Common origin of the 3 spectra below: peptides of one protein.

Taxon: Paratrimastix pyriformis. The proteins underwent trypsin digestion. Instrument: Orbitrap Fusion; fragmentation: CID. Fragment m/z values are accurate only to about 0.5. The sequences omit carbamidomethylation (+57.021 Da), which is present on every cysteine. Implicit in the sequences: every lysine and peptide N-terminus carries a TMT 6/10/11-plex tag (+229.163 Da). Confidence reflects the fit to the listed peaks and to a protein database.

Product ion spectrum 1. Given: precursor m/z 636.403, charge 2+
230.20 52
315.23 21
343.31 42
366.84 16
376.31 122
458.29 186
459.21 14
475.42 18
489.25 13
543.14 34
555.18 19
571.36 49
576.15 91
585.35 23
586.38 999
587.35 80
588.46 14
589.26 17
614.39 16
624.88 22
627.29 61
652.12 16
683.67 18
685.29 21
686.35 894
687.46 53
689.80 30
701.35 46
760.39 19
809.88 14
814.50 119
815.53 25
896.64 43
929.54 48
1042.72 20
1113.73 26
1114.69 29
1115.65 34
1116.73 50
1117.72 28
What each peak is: 376.31 is y_1 | 586.38 is y_3 | 701.35 is y_4 | 814.50 is y_5 | 929.54 is y_6 | 343.31 is b_1 | 458.29 is b_2 | 571.36 is b_3 | 686.35 is b_4 | 896.64 is b_6 | 315.23 is a_1 | 627.29 is p-18^2 | 459.21 is b_2 iso1 | 587.35 is y_3 iso1 | 687.46 is b_4 iso1 | 815.53 is y_5 iso1
Interpretation: IDLDPIK, 99%

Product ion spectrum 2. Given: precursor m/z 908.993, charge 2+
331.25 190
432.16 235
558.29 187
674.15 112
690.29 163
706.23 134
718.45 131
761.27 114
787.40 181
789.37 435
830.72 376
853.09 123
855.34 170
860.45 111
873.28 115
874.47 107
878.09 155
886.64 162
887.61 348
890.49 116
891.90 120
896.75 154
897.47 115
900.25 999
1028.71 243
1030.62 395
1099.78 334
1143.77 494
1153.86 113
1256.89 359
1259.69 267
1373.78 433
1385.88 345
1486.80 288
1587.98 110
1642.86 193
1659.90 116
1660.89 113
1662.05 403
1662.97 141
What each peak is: 432.16 is y_3 | 674.15 is y_5 | 787.40 is y_6 | 1028.71 is y_8 | 1099.78 is y_9 | 1259.69 is y_10 | 1373.78 is y_11 | 1486.80 is y_12 | 331.25 is b_1 | 558.29 is b_3 | 718.45 is b_4 | 789.37 is b_5 | 1030.62 is b_7 | 1143.77 is b_8 | 1256.89 is b_9 | 1385.88 is b_10 | 1642.86 is b_12 | 897.47 is y_7-18 | 690.29 is a_4 | 761.27 is a_5 | 900.25 is p-18^2
Interpretation: TINCALQLIEQER, 99%

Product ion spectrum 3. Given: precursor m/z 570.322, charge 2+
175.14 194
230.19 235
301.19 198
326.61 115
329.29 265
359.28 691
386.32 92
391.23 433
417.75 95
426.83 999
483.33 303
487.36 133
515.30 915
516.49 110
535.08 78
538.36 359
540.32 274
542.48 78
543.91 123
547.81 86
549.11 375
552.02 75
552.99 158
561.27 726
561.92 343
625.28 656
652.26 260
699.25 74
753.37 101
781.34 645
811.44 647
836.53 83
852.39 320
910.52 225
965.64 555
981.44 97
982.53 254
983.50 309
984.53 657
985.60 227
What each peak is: 175.14 is y_1 | 359.28 is y_3 | 625.28 is y_5 | 811.44 is y_7 | 329.29 is b_1 | 386.32 is b_2 | 515.30 is b_3 | 652.26 is b_4 | 781.34 is b_5 | 391.23 is b_5^2 | 852.39 is b_6 | 426.83 is b_6^2 | 965.64 is b_7 | 483.33 is b_7^2 | 301.19 is a_1 | 487.36 is a_3 | 753.37 is a_5 | 561.27 is p-18^2 | 516.49 is b_3 iso1
Interpretation: VGEHEALR, 99%

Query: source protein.
ABC transporter F family member 1 (PAPYR_3329, A0ABQ8UQK7).